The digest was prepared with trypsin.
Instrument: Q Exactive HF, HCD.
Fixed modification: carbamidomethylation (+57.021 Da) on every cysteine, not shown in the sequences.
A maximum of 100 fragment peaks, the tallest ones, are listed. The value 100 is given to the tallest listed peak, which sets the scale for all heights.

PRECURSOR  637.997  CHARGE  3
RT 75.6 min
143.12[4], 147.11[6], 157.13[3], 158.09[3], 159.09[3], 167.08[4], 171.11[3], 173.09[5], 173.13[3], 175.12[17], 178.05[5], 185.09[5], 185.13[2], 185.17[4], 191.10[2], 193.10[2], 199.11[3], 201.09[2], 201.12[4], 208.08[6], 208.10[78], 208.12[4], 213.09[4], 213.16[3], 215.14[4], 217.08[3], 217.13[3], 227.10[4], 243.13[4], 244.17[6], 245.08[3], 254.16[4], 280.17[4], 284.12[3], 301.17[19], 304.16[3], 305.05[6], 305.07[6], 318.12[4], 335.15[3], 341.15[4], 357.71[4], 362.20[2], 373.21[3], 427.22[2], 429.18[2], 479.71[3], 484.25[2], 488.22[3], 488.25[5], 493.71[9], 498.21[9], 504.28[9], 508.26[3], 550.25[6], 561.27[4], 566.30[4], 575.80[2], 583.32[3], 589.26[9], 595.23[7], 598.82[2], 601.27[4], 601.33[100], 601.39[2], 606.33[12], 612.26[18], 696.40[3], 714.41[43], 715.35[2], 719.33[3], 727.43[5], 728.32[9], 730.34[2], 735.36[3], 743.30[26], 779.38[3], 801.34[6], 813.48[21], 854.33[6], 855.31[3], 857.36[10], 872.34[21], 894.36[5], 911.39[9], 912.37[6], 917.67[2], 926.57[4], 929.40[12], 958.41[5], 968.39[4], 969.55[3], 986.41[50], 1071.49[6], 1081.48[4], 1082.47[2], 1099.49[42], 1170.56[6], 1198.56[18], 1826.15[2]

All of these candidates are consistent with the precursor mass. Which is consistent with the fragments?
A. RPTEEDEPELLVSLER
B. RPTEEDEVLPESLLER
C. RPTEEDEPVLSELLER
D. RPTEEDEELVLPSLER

RPTEEDEELVLPSLER, candidate D. Matching the b and y ions to the spectrum gives 9 for A, 8 for B, 8 for C and 20 for D.

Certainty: 99%
Fragment annotation:
y1: 175.12
y2: 304.16
y4: 504.28
y5: 601.33
y5^2: 301.17
y6: 714.41
y6^2: 357.71
y7: 813.48
y8: 926.57
y13^2: 779.38
b2: 254.16
b4: 484.25
b6: 728.32
b7: 857.36
b7^2: 429.18
b8: 986.41
b8^2: 493.71
b9: 1099.49
b9^2: 550.25
b10: 1198.56
y1-17: 158.09
y5-18: 583.32
y6-18: 696.40
b8-18: 968.39
b9-18: 1081.48
b9-17: 1082.47
a8: 958.41
a9: 1071.49
a10: 1170.56
int PS-18: 167.08
int PT-28: 171.11
int SL-28: 173.13
int PS: 185.09
int LV-28: 185.17
int PT: 199.11
int SL: 201.12
int LV: 213.16
int EL-28: 215.14
int ED-28: 217.08
int EL: 243.13
int ED: 245.08
int PSLE: 427.22